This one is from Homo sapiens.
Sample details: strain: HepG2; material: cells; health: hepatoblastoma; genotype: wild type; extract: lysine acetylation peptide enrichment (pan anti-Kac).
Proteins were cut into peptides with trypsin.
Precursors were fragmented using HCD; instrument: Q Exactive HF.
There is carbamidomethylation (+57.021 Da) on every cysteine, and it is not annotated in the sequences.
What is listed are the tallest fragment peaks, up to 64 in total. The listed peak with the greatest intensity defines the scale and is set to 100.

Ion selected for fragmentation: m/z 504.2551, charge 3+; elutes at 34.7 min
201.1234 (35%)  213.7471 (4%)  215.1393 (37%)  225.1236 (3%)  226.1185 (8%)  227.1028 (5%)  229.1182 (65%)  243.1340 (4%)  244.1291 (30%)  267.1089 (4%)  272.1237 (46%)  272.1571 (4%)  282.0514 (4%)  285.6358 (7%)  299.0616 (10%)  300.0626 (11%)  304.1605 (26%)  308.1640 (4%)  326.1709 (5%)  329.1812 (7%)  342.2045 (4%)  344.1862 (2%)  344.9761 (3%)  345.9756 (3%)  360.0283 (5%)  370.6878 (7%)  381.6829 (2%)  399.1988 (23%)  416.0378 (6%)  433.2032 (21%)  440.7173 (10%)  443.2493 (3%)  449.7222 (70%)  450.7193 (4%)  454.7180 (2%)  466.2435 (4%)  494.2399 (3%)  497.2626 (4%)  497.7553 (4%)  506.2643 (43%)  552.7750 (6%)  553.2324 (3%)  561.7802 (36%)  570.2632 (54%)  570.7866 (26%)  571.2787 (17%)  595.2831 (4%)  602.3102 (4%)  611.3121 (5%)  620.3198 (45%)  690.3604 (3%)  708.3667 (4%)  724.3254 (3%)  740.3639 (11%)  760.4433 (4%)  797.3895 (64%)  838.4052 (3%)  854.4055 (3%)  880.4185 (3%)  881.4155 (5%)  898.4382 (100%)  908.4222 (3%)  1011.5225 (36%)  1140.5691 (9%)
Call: DGVVEITGK[+42.0106]HEER - 99%
Mods: acetylation on K9 | Molecular formula: C63H103N19O24 | Calculated monoisotopic mass: 1509.7423 Da | Precursor error: +0.8 ppm | Share of listed intensity explained: 86% | Bonds covered: 9 of 12 | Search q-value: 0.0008 | Source protein: Heat shock protein beta-1 (HSPB1, P04792) | Protein's organism: Homo sapiens | Neutral mass: 1509.743 Da
Ions assigned:
201.1234 (35%)(internal-VE-CO)  213.7471 (4%)(none)  215.1393 (37%)(internal-IT)  225.1236 (3%)(internal-EI-H2O)  226.1185 (8%)(none)  227.1028 (5%)(none)  229.1182 (65%)(internal-VE)  243.1340 (4%)(internal-EI)  244.1291 (30%)(a3+)  267.1089 (4%)(internal-HE)  272.1237 (46%)(b3+)  272.1571 (4%)(none)  282.0514 (4%)(none)  285.6358 (7%)(y4++)  299.0616 (10%)(none)  300.0626 (11%)(none)  304.1605 (26%)(y2+)  308.1640 (4%)(none)  326.1709 (5%)(none)  329.1812 (7%)(internal-TGK[+42.0106])  342.2045 (4%)(internal-VEI)  344.1862 (2%)(none)  344.9761 (3%)(none)  345.9756 (3%)(none)  360.0283 (5%)(none)  370.6878 (7%)(y5++)  381.6829 (2%)(none)  399.1988 (23%)(y6++)  416.0378 (6%)(none)  433.2032 (21%)(y3+)  440.7173 (10%)(y7-H2O++)  443.2493 (3%)(internal-VEIT)  449.7222 (70%)(y7++)  450.7193 (4%)(none)  454.7180 (2%)(none)  466.2435 (4%)(internal-TGK[+42.0106]H)  494.2399 (3%)(none)  497.2626 (4%)(y8-H2O++)  497.7553 (4%)(y8-NH3++)  506.2643 (43%)(y8++)  552.7750 (6%)(none)  553.2324 (3%)(y4-NH3+)  561.7802 (36%)(y9-H2O++)  570.2632 (54%)(y4+)  570.7866 (26%)(y9++)  571.2787 (17%)(none)  595.2831 (4%)(none)  602.3102 (4%)(none)  611.3121 (5%)(y10-H2O++)  620.3198 (45%)(y10++)  690.3604 (3%)(none)  708.3667 (4%)(none)  724.3254 (3%)(none)  740.3639 (11%)(y5+)  760.4433 (4%)(none)  797.3895 (64%)(y6+)  838.4052 (3%)(none)  854.4055 (3%)(none)  880.4185 (3%)(y7-H2O+)  881.4155 (5%)(y7-NH3+)  898.4382 (100%)(y7+)  908.4222 (3%)(none)  1011.5225 (36%)(y8+)  1140.5691 (9%)(y9+)